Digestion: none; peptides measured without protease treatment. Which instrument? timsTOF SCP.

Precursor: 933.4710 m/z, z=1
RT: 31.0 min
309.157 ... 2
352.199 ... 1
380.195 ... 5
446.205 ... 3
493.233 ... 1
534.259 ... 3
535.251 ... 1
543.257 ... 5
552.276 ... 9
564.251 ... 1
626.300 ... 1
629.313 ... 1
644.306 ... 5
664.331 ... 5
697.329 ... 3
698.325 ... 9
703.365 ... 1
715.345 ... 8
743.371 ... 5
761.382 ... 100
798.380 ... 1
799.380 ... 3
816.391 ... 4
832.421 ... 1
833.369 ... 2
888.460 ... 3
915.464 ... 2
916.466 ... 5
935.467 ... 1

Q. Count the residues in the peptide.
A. 9 amino acid residues.

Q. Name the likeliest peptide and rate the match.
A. TAPPNAYTV
Certainty: 99%

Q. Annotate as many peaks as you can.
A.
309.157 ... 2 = int PPN
352.199 ... 1 = unknown
380.195 ... 5 = int APPN
446.205 ... 3 = int PNAY
493.233 ... 1 = unknown
534.259 ... 3 = unknown
535.251 ... 1 = b6-NH3
543.257 ... 5 = int PPNAY
552.276 ... 9 = b6
564.251 ... 1 = unknown
626.300 ... 1 = unknown
629.313 ... 1 = unknown
644.306 ... 5 = int PPNAYT
664.331 ... 5 = y6
697.329 ... 3 = b7-H2O
698.325 ... 9 = b7-NH3
703.365 ... 1 = unknown
715.345 ... 8 = b7
743.371 ... 5 = y7-H2O
761.382 ... 100 = y7
798.380 ... 1 = b8-H2O
799.380 ... 3 = unknown
816.391 ... 4 = b8
832.421 ... 1 = y8
833.369 ... 2 = unknown
888.460 ... 3 = unknown
915.464 ... 2 = prec-H2O
916.466 ... 5 = unknown
935.467 ... 1 = unknown

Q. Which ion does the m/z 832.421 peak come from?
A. At m/z 832.421 the ion is y8, which denotes the last 8 residues (APPNAYTV), charge 1+.

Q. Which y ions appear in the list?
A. y6, y7 and y8.

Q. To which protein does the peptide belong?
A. Dolichyl-diphosphooligosaccharide--protein glycosyltransferase 48 kDa subunit (DDOST, P39656), residues 319 to 327.

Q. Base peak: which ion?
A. m/z 761.382 is labelled y7, which refers to the last 7 residues (PPNAYTV), charge 1+.